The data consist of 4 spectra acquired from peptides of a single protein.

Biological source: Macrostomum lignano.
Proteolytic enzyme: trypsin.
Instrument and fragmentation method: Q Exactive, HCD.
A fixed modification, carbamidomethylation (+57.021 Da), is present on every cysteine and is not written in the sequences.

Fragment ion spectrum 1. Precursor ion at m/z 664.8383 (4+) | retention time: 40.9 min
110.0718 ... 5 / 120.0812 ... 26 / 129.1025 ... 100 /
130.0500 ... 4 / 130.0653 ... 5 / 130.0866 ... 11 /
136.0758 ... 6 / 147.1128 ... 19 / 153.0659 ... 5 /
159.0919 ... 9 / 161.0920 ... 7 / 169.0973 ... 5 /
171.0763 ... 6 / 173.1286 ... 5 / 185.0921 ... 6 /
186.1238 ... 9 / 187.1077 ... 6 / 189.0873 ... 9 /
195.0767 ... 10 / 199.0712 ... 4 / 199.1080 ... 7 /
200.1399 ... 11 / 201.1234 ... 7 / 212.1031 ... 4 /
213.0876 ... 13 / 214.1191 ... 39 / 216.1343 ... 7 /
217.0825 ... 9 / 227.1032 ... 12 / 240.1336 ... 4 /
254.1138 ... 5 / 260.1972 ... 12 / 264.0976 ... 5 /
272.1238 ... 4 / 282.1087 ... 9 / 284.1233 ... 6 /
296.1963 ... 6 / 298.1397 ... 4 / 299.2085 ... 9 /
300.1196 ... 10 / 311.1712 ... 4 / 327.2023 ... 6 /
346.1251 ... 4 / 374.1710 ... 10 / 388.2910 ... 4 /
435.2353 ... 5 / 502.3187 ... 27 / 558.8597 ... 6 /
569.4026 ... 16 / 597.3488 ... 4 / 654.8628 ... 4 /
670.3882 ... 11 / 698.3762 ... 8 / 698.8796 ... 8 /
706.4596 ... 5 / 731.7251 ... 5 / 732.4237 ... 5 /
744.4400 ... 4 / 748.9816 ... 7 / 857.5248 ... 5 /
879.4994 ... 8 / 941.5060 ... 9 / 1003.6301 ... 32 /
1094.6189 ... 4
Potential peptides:
#1 [Acetyl]-STSEEAKPEFLSDVSKFNTEKLK 99%
Fragment matches: 147.1128 -> y1, 260.1972 -> y2, 388.2910 -> y3, 732.4237 -> y6, 879.4994 -> y7, 1094.6189 -> y9, 597.3488 -> y10++, 654.8628 -> y11++, 698.3762 -> y12++, 941.5060 -> y16++, 130.0500 -> b1, 129.1025 -> y1-H2O, 130.0866 -> y1-NH3, 213.0876 -> b2-H2O, 300.1196 -> b3-H2O, 346.1251 -> internal SEE, 374.1710 -> internal PEF, 120.0812 -> imm F, 698.8796 -> y12++ isotope

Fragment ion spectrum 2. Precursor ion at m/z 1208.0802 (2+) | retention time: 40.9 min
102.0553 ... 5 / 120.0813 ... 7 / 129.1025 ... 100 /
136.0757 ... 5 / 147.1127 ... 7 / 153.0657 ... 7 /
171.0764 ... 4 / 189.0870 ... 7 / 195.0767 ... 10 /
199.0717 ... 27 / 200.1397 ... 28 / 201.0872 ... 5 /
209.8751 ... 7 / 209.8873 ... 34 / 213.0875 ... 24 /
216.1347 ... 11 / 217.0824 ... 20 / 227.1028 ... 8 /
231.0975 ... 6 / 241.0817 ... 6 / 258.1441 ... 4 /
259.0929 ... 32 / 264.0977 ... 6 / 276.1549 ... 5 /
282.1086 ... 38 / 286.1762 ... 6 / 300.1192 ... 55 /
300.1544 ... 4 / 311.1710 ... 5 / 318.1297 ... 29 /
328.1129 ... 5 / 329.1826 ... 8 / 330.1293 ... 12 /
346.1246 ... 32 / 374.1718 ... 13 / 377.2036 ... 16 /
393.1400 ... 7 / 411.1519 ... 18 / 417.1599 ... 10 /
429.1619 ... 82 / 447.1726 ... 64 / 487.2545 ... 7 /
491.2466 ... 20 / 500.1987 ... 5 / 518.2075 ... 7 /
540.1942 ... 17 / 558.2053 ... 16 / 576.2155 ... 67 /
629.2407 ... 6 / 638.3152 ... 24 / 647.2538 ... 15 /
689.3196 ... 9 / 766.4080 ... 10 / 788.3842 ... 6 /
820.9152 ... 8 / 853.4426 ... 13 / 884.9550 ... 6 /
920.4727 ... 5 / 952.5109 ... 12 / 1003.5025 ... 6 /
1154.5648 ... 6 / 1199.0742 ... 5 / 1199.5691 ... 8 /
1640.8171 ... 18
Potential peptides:
#1 [Acetyl]-STSEEAKPEFLSDVSKFNTEK 99%
Fragment matches: 147.1127 -> y1, 276.1549 -> y2, 377.2036 -> y3, 491.2466 -> y4, 638.3152 -> y5, 766.4080 -> y6, 853.4426 -> y7, 952.5109 -> y8, 1154.5648 -> y10, 1640.8171 -> y14, 820.9152 -> y14++, 884.9550 -> y15++, 920.4727 -> y16++, 231.0975 -> b2, 318.1297 -> b3, 447.1726 -> b4, 576.2155 -> b5, 647.2538 -> b6, 129.1025 -> y1-H2O, 258.1441 -> y2-H2O, 213.0875 -> b2-H2O, 300.1192 -> b3-H2O, 429.1619 -> b4-H2O, 558.2053 -> b5-H2O, 629.2407 -> b6-H2O, 102.0553 -> a1, 1199.0742 -> precursor-H2O++, 1199.5691 -> precursor-NH3++, 171.0764 -> internal TS-H2O, 189.0870 -> internal TS, 199.0717 -> internal SE-H2O, 200.1397 -> internal AK, 201.0872 -> internal EA, 216.1347 -> internal SK, 217.0824 -> internal SE, 227.1028 -> internal PE, 241.0817 -> internal EE-H2O, 259.0929 -> internal EE, 311.1710 -> internal EAK-H2O, 328.1129 -> internal SEE-H2O, 329.1826 -> internal EAK, 330.1293 -> internal EEA, 346.1246 -> internal SEE, 374.1718 -> internal PEF, 417.1599 -> internal SEEA, 487.2545 -> internal PEFL, 689.3196 -> internal PEFLSD, 120.0813 -> imm F

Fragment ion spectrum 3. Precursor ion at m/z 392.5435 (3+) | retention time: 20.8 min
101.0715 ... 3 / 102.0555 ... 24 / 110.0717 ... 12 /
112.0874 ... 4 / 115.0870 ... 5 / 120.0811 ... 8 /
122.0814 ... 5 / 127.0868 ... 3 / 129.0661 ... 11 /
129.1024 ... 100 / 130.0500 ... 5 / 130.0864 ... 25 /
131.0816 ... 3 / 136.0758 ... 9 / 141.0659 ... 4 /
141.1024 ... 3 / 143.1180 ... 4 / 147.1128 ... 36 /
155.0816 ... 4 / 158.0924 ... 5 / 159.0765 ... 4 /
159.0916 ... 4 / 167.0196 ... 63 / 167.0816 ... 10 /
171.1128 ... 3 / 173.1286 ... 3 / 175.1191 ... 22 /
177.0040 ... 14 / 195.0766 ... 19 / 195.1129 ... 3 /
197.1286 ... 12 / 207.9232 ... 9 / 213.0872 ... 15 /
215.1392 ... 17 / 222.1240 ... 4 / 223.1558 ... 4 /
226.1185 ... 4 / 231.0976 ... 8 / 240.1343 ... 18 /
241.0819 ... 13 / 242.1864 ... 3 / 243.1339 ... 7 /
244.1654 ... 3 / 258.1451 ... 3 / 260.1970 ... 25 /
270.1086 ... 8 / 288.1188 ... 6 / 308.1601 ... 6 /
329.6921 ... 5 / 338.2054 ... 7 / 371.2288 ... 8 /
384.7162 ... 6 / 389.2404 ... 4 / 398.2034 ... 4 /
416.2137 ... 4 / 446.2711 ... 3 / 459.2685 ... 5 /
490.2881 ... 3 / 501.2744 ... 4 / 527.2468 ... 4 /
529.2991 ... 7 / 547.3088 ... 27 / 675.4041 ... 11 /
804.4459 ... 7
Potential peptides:
#1 EEIEKGTELK 99%
Fragment matches: 147.1128 -> y1, 260.1970 -> y2, 389.2404 -> y3, 490.2881 -> y4, 547.3088 -> y5, 675.4041 -> y6, 338.2054 -> y6++, 804.4459 -> y7, 459.2685 -> y8++, 129.1024 -> y1-H2O, 130.0864 -> y1-NH3, 242.1864 -> y2-H2O, 371.2288 -> y3-H2O, 529.2991 -> y5-H2O, 329.6921 -> y6-NH3++, 241.0819 -> b2-H2O, 102.0555 -> a1, 231.0976 -> a2, 270.1086 -> internal GTE-H2O, 288.1188 -> internal GTE, 416.2137 -> internal EKGT

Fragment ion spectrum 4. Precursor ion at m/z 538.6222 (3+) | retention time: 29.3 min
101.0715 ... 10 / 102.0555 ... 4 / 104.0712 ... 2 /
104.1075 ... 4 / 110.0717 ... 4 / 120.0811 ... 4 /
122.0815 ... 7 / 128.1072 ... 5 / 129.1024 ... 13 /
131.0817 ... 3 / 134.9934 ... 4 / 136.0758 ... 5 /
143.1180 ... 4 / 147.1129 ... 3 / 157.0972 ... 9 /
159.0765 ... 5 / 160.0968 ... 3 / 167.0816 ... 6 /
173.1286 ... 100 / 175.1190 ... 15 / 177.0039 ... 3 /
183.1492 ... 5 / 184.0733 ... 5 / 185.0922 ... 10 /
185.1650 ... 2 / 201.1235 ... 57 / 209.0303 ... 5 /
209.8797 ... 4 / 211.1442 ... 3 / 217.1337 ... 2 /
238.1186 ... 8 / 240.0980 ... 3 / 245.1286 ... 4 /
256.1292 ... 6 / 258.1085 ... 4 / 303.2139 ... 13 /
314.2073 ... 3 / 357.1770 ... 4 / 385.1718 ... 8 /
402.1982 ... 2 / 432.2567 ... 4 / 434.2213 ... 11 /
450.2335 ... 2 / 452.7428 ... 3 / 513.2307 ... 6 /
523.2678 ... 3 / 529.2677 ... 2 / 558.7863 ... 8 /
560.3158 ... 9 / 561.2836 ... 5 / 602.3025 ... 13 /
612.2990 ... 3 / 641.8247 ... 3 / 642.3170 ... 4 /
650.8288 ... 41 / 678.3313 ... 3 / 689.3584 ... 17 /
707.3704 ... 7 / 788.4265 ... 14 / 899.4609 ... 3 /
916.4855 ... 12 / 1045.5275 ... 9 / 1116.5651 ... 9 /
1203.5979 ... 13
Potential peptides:
#1 TVLPSAEQVEQEKR 99%
Fragment matches: 175.1190 -> y1, 303.2139 -> y2, 432.2567 -> y3, 560.3158 -> y4, 689.3584 -> y5, 788.4265 -> y6, 916.4855 -> y7, 1045.5275 -> y8, 523.2678 -> y8++, 1116.5651 -> y9, 558.7863 -> y9++, 1203.5979 -> y10, 602.3025 -> y10++, 650.8288 -> y11++, 434.2213 -> y11+++, 707.3704 -> y12++, 201.1235 -> b2, 314.2073 -> b3, 899.4609 -> y7-NH3, 450.2335 -> y7-NH3++, 641.8247 -> y11-H2O++, 642.3170 -> y11-NH3++, 173.1286 -> a2, 131.0817 -> internal SA-CO, 157.0972 -> internal PS-CO, 159.0765 -> internal SA, 167.0816 -> internal PS-H2O, 183.1492 -> internal LP-CO, 185.0922 -> internal PS, 211.1442 -> internal LP, 238.1186 -> internal PSA-H2O, 240.0980 -> internal EQ-H2O, 256.1292 -> internal PSA, 258.1085 -> internal EQ, 357.1770 -> internal EQV, 385.1718 -> internal PSAE, 513.2307 -> internal PSAEQ, 612.2990 -> internal PSAEQV, 101.0715 -> imm Q, 102.0555 -> imm E

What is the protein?
Thymosin beta (BOX15_Mlig016979g1, A0A267DFY6).

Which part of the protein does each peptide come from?
STSEEAKPEFLSDVSKFNTEK (2-22), STSEEAKPEFLSDVSKFNTEKLK (2-24), TVLPSAEQVEQEKR (32-45), EEIEKGTELK (51-60).

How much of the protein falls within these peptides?
The sequence coverage is 47 of 89 residues, equal to 53%.